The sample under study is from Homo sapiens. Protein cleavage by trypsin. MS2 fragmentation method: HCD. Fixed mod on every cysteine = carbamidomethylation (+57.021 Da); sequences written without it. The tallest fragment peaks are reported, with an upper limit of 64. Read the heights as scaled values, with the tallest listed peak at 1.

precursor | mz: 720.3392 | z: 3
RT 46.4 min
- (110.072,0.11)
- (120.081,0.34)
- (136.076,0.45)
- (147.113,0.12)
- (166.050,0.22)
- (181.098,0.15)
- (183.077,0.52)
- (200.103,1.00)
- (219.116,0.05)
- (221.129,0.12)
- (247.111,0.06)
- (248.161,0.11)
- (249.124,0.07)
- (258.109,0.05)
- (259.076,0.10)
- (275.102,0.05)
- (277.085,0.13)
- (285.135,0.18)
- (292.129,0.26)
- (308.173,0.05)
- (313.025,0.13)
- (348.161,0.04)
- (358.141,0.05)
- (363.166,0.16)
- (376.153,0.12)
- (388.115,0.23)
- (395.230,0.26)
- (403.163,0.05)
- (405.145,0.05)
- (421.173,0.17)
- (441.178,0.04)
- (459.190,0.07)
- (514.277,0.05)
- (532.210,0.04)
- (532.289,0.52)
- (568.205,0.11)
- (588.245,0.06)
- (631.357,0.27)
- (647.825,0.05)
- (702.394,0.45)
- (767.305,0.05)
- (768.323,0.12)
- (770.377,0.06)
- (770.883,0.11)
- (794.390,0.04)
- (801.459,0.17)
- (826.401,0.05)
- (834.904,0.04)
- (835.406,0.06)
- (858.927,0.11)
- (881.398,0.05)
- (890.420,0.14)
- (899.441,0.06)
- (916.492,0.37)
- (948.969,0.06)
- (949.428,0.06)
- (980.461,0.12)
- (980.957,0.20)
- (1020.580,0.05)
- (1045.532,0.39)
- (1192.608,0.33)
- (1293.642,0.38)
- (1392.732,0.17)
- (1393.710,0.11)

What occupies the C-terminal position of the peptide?
That is lysine (K).

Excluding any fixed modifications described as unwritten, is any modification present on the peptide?
Yes: oxidation on M6.

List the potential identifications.
1. AQYQEM(+15.99)VTFEDVAVHFTK (0.99)

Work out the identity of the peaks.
[(110.072, "imm H"), (120.081, "imm F"), (136.076, "imm Y"), (147.113, "y1"), (183.077, "b2-NH3"), (200.103, "b2"), (219.116, "int M(+15.99)V-CO"), (221.129, "int TF-CO"), (247.111, "int M(+15.99)V"), (248.161, "y2"), (249.124, "int TF"), (258.109, "int QE"), (259.076, "int EM(+15.99)-H2O"), (277.085, "int EM(+15.99)"), (285.135, "int HF"), (292.129, "int QY"), (308.173, "int AVH"), (348.161, "int M(+15.99)VT"), (358.141, "int EM(+15.99)V-H2O"), (363.166, "b3"), (376.153, "int EM(+15.99)V"), (395.230, "y3"), (403.163, "int YQE-H2O"), (405.145, "int QEM(+15.99)"), (421.173, "int YQE"), (514.277, "y4-H2O"), (532.289, "y4"), (568.205, "int YQEM(+15.99)"), (631.357, "y5"), (702.394, "y6"), (767.305, "b6"), (770.377, "y13^2"), (770.883, "y13^2 13C"), (801.459, "y7"), (834.904, "y14^2"), (835.406, "y14^2 13C"), (890.420, "y15-NH3^2"), (916.492, "y8"), (980.461, "y16^2"), (980.957, "y16^2 13C"), (1045.532, "y9"), (1192.608, "y10"), (1293.642, "y11"), (1392.732, "y12")]

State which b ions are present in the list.
b2, b3 and b6.

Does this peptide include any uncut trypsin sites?
Count: 0.

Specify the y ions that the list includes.
y1, y2, y3, y4, y5, y6, y7, y8, y9, y10, y11, y12, y13, y14 and y16.